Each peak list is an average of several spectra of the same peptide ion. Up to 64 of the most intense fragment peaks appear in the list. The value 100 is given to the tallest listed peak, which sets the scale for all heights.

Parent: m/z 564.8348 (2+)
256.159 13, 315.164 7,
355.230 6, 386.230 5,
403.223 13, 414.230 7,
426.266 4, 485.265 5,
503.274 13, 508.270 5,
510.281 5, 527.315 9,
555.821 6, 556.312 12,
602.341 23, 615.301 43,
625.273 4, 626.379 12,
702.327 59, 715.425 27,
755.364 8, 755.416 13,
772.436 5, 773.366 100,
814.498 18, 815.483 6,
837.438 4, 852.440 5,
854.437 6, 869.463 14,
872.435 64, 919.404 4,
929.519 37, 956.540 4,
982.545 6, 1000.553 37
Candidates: {"KADVLVENLK": "firm, 99%"}
Modified residues: none | Elemental formula: C50H89N13O16 | Intensity explained: 43% | Cleavages seen: 9 of 9 | Order not shown by the fragments: none
Peak labels:
y8	929.52
y9	1000.55
y6	715.43
y5	602.34
y7	814.50
b8	869.46
y4	503.27
b7	755.42
precursor-17^2	556.31
b6	626.38
b5	527.32
b3	315.16
b4	414.23
b9	982.55
precursor-18^2	555.82
b8-17	852.44
a4	386.23
b5-17	510.28
y4-18	485.27

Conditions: The analysed material came from Zea mays. Tandem mass spectra were obtained by CID.